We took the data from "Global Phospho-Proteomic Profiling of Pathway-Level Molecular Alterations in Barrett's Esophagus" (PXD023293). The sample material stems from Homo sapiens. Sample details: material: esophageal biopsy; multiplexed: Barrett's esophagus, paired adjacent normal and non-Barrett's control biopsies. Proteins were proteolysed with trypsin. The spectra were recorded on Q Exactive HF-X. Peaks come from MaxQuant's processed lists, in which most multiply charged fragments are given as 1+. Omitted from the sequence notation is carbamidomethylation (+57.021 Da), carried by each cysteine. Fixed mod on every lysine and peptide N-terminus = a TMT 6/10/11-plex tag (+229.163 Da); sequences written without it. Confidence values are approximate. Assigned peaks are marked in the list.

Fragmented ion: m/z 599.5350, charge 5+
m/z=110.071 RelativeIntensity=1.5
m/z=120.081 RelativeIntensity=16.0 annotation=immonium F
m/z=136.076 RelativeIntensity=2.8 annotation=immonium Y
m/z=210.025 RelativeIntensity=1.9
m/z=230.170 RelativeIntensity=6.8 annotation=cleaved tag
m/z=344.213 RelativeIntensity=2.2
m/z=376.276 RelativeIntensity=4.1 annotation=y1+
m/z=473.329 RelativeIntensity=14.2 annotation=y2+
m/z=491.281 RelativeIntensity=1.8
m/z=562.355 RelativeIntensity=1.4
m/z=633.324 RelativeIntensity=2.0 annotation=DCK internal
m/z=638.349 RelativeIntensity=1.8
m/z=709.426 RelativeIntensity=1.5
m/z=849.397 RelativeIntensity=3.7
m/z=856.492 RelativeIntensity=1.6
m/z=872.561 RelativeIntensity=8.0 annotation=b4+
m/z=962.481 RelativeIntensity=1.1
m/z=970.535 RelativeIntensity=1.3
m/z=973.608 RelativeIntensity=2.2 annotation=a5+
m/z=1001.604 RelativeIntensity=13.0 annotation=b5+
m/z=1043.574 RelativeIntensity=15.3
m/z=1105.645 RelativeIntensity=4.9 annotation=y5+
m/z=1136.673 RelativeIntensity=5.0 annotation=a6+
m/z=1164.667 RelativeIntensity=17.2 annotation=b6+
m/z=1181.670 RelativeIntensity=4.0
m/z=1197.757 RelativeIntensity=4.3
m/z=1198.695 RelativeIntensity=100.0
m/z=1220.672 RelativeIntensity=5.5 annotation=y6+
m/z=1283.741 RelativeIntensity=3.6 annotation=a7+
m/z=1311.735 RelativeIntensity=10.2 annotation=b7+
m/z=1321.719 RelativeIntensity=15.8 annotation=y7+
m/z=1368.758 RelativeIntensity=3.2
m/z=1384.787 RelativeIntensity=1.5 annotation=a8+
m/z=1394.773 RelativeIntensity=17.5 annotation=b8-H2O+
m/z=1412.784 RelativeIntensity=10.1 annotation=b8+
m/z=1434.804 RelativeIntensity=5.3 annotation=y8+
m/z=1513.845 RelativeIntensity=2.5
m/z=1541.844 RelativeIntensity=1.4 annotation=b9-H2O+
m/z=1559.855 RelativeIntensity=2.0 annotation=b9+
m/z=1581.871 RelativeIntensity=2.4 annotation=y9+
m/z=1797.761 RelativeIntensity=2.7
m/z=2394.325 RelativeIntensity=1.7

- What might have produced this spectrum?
  - KIGDEYFTFITDCKDPK	very high, 99%

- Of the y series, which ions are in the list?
  y1, y2, y5, y6, y7, y8 and y9.